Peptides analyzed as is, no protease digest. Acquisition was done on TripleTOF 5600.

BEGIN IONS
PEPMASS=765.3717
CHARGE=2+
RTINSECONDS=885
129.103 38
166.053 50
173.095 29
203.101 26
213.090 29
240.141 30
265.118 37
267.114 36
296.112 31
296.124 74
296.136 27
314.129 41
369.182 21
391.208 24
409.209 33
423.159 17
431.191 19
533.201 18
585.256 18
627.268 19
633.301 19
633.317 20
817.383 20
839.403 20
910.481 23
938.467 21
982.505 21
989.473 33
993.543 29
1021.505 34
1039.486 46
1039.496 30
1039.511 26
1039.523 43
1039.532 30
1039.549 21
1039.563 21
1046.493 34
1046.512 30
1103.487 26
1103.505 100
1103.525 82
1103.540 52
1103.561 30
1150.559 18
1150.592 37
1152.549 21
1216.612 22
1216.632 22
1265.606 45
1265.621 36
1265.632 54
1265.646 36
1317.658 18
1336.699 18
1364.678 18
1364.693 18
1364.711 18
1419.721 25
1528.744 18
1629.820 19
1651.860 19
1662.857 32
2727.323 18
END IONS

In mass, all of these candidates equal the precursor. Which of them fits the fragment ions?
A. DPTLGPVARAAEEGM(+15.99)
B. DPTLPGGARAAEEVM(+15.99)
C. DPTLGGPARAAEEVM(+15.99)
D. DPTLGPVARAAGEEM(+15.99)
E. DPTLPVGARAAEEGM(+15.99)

Option C, DPTLGGPARAAEEVM(+15.99). Number of matched b and y ions: 8 for A, 10 for B, 12 for C, 8 for D and 7 for E.

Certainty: confident, 99%
Peak assignments:
* 1103.505 = y11
* 296.124 = b3-18
* 166.053 = y1
* 1265.606 = b13
* 314.129 = b3
* 265.118 = y2
* 1046.493 = y10
* 989.473 = y9
* 409.209 = b4-18
* 213.090 = b2
* 1039.511 = y11-64
* 1216.612 = y12
* 633.317 = b13^2
* 1364.678 = b14
* 1317.658 = y13